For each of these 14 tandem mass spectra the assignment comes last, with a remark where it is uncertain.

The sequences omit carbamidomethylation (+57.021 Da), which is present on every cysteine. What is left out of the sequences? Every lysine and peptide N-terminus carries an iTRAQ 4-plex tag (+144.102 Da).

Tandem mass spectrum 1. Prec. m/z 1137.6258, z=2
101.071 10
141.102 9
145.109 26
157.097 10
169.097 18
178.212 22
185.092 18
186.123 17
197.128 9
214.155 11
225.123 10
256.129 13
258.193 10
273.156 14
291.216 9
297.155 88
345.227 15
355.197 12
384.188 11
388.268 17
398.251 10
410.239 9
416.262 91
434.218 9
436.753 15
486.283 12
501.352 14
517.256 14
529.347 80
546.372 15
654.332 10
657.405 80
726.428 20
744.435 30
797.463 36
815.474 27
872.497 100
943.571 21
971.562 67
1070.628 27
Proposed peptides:
* ISALQSAGVVVSMSPAQLGTTI, probability 0.90
Molecular formula: C96[13C]3H172N25[15N]O32S; Precursor error: -2.3 ppm
Fragment annotation:
  101.071 imm(Q)
  141.102 internal PA-CO
  145.109 intact tag
  157.097 internal GV
  169.097 internal PA
  185.092 internal SP
  256.129 internal SPA
  258.193 b1
  297.155 internal PAQ
  345.227 b2
  384.188 internal SPAQ
  388.268 a3
  398.251 b3-H2O
  410.239 internal PAQL
  416.262 b3
  501.352 a4
  529.347 b4
  657.405 b5
  726.428 b6-H2O
  744.435 b6
  797.463 b7-H2O
  815.474 b7
  872.497 b8
  943.571 a9
  971.562 b9
  1070.628 b10

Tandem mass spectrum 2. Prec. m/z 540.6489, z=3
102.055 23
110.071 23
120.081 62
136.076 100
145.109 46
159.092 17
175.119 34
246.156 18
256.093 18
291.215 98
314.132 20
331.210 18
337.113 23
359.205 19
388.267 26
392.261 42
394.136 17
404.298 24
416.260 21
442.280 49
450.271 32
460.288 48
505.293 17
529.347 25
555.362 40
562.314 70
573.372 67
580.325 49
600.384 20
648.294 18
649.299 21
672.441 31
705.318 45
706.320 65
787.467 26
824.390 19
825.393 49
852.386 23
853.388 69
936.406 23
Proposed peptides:
* TLTIVDT[Dehydrated]GIGMTK, probability 0.40
* TLTLVDT[Dehydrated]GIGMTK, probability 0.40
* TLTIVDTGIGMT[Dehydrated]K, probability 0.05
Fragment annotation under the best match:
  145.109 intact tag
  246.156 b1
  256.093 internal DT[Dehydrated]G
  291.215 y1
  392.261 y2
  442.280 b3-H2O
  460.288 b3
  505.293 y3-H2O
  555.362 b4-H2O
  562.314 y4-H2O
  573.372 b4
  580.325 y4
  672.441 b5
  787.467 b6

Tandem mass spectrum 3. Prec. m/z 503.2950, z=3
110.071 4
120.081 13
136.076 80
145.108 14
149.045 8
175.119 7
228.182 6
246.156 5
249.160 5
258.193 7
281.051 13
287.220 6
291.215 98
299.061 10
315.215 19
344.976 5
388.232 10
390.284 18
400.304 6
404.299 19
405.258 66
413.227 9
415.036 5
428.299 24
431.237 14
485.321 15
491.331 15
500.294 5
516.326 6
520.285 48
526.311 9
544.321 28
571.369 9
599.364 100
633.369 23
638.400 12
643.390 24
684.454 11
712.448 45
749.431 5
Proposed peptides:
* GLIGNLYLN[Deamidated]NK, probability 0.98
Molecular formula: C63[13C]6H114N16[15N]2O19; Precursor error: -1.2 ppm
Fragment annotation:
  136.076 imm(Y)
  145.108 intact tag
  287.220 a2
  291.215 y1
  315.215 b2
  388.232 y2-NH3
  400.304 a3
  405.258 y2
  428.299 b3
  485.321 b4
  520.285 y3
  571.369 a5
  599.364 b5
  633.369 y4
  684.454 a6
  712.448 b6

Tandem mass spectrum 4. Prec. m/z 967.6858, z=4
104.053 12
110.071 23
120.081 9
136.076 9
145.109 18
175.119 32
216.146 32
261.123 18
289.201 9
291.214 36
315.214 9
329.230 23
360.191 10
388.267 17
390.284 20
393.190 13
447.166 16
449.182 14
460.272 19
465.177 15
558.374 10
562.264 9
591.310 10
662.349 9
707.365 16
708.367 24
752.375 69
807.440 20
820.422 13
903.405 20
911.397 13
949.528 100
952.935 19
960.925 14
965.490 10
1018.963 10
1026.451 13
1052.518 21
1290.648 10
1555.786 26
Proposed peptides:
* AIMMASQSLM[Oxidation]CGHQDVMVAGGMESMSNVPYVMSR at M+2, probability 0.55
* AIMMASQSLMCGHQDVM[Oxidation]VAGGMESMSNVPYVMSR at M+2, probability 0.20
* AIMMASQSLMCGHQDVMVAGGM[Oxidation]ESMSNVPYVMSR at M+2, probability 0.05
Fragment annotation under the best match:
  104.053 imm(M)
  110.071 imm(H)
  136.076 imm(Y)
  145.109 intact tag
  175.119 y1
  216.146 b1
  261.123 internal PY
  329.230 b2
  360.191 internal VPY
  393.190 y3
  460.272 b3
  591.310 b4
  662.349 b5
  752.375 y6
  911.397 b15²⁺
  960.925 b16²⁺
  965.490 y8
  1026.451 b17²⁺
  1052.518 y9

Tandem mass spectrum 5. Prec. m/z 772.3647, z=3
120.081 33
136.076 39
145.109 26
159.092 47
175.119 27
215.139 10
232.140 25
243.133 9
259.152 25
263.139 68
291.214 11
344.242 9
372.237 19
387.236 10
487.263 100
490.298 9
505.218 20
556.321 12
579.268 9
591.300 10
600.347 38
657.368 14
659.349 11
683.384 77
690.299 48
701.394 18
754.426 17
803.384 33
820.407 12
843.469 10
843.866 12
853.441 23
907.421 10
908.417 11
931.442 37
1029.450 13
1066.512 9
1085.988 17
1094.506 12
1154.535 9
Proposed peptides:
* IEIESFFEGEDFSETLTR with a sodium ion in place of a proton (+21.982 Da) (unlocalised), probability 0.40
Fragment annotation:
  120.081 imm(F)
  145.109 intact tag
  175.119 y1
  387.236 b2
  490.298 y4
  843.866 y14²⁺
  853.441 y7
  1029.450 y17²⁺
  1154.535 y10

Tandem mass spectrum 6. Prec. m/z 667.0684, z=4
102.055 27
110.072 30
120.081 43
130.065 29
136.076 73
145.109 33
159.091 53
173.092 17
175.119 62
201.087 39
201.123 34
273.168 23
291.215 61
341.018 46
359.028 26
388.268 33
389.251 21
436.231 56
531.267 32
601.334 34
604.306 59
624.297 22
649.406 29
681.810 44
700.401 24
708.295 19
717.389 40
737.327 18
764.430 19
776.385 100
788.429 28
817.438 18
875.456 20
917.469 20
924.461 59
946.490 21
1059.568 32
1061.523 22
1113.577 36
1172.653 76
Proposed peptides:
* QYPWGVAEVEN[Deamidated]GEHCDFTILR, probability 0.90
Molecular formula: C116[13C]3H173N30[15N]O37S; Precursor error: +1.7 ppm
Fragment annotation:
  102.055 imm(E)
  110.072 imm(H)
  120.081 imm(F)
  136.076 imm(Y)
  145.109 intact tag
  159.091 imm(W)
  173.092 internal AE-CO
  175.119 y1
  201.087 internal AE
  273.168 b1
  436.231 b2
  531.267 y8²⁺
  624.297 y10²⁺
  649.406 y5
  681.810 y11²⁺
  737.327 y12-H2O²⁺
  764.430 y6
  776.385 b5
  875.456 b6
  924.461 y7
  946.490 b7
  1061.523 y8

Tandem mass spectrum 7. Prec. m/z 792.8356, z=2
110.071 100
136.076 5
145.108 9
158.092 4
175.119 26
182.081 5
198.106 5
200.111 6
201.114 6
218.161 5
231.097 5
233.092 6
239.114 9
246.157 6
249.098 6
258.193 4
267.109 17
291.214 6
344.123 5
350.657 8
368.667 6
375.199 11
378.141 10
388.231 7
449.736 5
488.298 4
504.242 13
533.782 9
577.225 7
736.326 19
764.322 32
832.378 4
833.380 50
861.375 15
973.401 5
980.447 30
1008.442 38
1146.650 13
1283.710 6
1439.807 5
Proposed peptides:
* TEED[Dehydrated]YPFHEEY, probability 0.85
Molecular formula: C70[13C]3H93N14[15N]O25; Precursor error: +1.8 ppm
Fragment annotation:
  110.071 imm(H)
  136.076 imm(Y)
  145.108 intact tag
  182.081 y1
  218.161 a1
  239.114 internal HE-CO
  246.157 b1
  249.098 internal HE-H2O
  267.109 internal HE
  375.199 b2
  504.242 b3
  577.225 y4
  736.326 a5
  764.322 b5
  833.380 a6
  861.375 b6
  980.447 a7
  1008.442 b7

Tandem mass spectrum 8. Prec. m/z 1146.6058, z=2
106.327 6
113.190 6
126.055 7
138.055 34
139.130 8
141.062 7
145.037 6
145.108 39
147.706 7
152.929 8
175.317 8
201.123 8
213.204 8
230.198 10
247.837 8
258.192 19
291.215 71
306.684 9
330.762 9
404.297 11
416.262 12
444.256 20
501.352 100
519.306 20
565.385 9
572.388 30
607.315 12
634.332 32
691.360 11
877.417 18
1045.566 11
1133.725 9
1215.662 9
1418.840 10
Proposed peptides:
* IFNN[Deamidated]GADLSGITEENAPLK, probability 0.99
Molecular formula: C95[13C]6H162N24[15N]2O34; Precursor error: +3.6 ppm
Fragment annotation:
  145.108 intact tag
  201.123 internal LS
  230.198 a1
  258.192 b1
  291.215 y1
  404.297 y2
  501.352 y3
  519.306 b3
  572.388 y4
  634.332 b4
  691.360 b5
  877.417 b7
  1045.566 y8
  1215.662 y10

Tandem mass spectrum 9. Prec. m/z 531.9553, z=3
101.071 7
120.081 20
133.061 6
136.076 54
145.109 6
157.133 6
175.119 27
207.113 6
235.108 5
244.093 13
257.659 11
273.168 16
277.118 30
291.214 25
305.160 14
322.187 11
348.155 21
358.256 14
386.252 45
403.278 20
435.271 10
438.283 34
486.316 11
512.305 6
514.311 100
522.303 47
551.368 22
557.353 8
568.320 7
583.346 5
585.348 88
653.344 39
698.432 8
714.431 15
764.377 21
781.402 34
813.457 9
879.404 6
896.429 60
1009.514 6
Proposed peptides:
* GALQAIDQMSLFR, probability 0.99
Molecular formula: C67[13C]3H116N19[15N]O20S; Precursor error: -1.6 ppm
Fragment annotation:
  101.071 imm(Q)
  120.081 imm(F)
  145.109 intact tag
  175.119 y1
  244.093 internal DQ
  273.168 b2
  305.160 y2-NH3
  322.187 y2
  358.256 a3
  386.252 b3
  435.271 y3
  486.316 a4
  514.311 b4
  522.303 y4
  557.353 a5
  568.320 b5-NH3
  585.348 b5
  653.344 y5
  698.432 b6
  764.377 y6-NH3
  781.402 y6
  813.457 b7
  879.404 y7-NH3
  896.429 y7
  1009.514 y8

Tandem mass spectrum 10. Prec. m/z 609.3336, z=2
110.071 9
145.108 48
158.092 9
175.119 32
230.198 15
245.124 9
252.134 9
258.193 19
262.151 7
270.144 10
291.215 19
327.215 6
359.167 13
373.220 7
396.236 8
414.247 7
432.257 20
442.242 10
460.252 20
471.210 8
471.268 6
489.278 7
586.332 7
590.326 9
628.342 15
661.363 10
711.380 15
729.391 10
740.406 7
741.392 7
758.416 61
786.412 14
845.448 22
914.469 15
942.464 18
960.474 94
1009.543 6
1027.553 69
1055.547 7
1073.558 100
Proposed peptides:
* LS[Formyl]SPATLNSR, probability 0.90
Molecular formula: C48[13C]3H88N15[15N]O18; Precursor error: -0.6 ppm
Fragment annotation:
  145.108 intact tag
  158.092 y1-NH3
  175.119 y1
  230.198 a1
  245.124 y2-NH3
  252.134 internal PAT-H2O
  258.193 b1
  262.151 y2
  270.144 internal PAT
  359.167 y3-NH3
  373.220 b2
  432.257 a3
  442.242 b3-H2O
  460.252 b3
  471.268 y4-H2O
  489.278 y4
  590.326 y5
  628.342 b5
  661.363 y6
  711.380 b6-H2O
  729.391 b6
  740.406 y7-H2O
  741.392 y7-NH3
  758.416 y7
  845.448 y8
  942.464 y9-H2O
  960.474 y9

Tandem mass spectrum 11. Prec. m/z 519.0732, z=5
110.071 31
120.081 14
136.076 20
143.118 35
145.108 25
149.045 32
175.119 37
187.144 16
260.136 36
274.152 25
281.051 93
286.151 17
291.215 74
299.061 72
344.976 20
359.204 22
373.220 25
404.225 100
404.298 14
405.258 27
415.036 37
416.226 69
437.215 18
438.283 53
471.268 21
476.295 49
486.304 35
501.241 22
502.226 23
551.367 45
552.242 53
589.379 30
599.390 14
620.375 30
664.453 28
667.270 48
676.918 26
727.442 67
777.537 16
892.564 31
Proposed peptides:
* EYDDN[Deamidated]GEGITIFRPLHLANK, probability 0.80
* EYDDNGEGITIFRPLHLANK at M+1, probability 0.10
Fragment annotation under the best match:
  110.071 imm(H)
  120.081 imm(F)
  136.076 imm(Y)
  145.108 intact tag
  274.152 b1
  291.215 y1
  405.258 y2
  437.215 b2
  476.295 y3
  552.242 b3
  589.379 y4
  620.375 y9²⁺
  667.270 b4
  676.918 y10²⁺
  727.442 y11²⁺

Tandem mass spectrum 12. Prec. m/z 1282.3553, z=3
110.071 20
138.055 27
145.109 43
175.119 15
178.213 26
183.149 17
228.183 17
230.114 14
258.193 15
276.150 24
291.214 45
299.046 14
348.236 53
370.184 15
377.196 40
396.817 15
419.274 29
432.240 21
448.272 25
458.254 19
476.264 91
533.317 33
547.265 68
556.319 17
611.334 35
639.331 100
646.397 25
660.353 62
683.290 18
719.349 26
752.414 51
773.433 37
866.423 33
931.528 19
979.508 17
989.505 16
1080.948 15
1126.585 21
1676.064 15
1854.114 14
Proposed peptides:
* MTVYLHSEN[Deamidated]GILGLGPFPLKNEVDADVINAGK, probability 0.75
* MTVYLHSENGILGLGPFPLKN[Deamidated]EVDADVINAGK, probability 0.10
* MTVYLHSENGILGLGPFPLKNEVDADVINAGK at M+1, probability 0.05
Fragment annotation under the best match:
  110.071 imm(H)
  145.109 intact tag
  276.150 b1
  291.214 y1
  348.236 y2
  377.196 b2
  419.274 y3
  448.272 a3
  458.254 b3-H2O
  476.264 b3
  533.317 y4
  611.334 a4
  639.331 b4
  646.397 y5
  752.414 b5
  931.528 y8
  979.508 b17-NH3²⁺

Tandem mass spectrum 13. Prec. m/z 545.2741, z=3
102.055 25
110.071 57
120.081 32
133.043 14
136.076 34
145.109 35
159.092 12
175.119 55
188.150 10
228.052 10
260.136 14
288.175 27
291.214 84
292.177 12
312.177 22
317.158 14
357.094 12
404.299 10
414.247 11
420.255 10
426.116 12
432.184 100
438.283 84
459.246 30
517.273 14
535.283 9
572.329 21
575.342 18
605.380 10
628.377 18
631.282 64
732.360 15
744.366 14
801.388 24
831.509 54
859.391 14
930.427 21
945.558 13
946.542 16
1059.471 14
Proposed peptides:
* ESEIES[Dehydrated]EEHFK, probability 0.40
* ESEIESE[Dehydrated]EHFK, probability 0.20
* ESEIESEE[Dehydrated]HFK, probability 0.15
Fragment annotation under the best match:
  102.055 imm(E)
  110.071 imm(H)
  120.081 imm(F)
  145.109 intact tag
  288.175 y3²⁺
  291.214 y1
  438.283 y2
  575.342 y3
  732.360 b5
  801.388 b6
  930.427 b7
  1059.471 b8

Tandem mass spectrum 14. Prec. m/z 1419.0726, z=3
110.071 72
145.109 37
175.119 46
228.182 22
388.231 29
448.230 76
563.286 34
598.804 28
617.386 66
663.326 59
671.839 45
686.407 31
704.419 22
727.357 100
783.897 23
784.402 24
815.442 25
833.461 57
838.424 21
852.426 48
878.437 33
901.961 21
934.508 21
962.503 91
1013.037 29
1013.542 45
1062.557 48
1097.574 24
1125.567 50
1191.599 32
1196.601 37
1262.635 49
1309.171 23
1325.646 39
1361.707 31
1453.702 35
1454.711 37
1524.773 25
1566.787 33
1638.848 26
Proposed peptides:
* AEKSEEYAEQLHVQLADKDLYVAEALSTLESWR at M+1, probability 0.90
Molecular formula: C181[13C]9H297N46[15N]3O61
Fragment annotation:
  110.071 imm(H)
  145.109 intact tag
  175.119 y1
  388.231 internal DK
  448.230 y3
  563.286 b7²⁺
  598.804 b8²⁺
  617.386 b3
  663.326 b9²⁺
  686.407 b4-H2O
  704.419 b4
  727.357 b10²⁺
  783.897 b11²⁺
  784.402 b11²⁺+i
  815.442 b5-H2O
  833.461 b5
  852.426 b12²⁺
  878.437 y7
  901.961 b13²⁺
  934.508 a6
  962.503 b6
  1013.037 y16²⁺
  1013.542 y16²⁺+i
  1062.557 y9
  1097.574 a7
  1125.567 b7
  1191.599 y10
  1196.601 b8
  1262.635 y11
  1309.171 b19²⁺
  1325.646 b9
  1361.707 y12
  1453.702 b10
  1454.711 b10+i
  1524.773 y13
  1566.787 b11

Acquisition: Biological source: Mus musculus. Sample details: material: sperm; itraq mix: Cmtm4 knockout and wild type. Digestion protease: trypsin. The measurements were made on Q Exactive.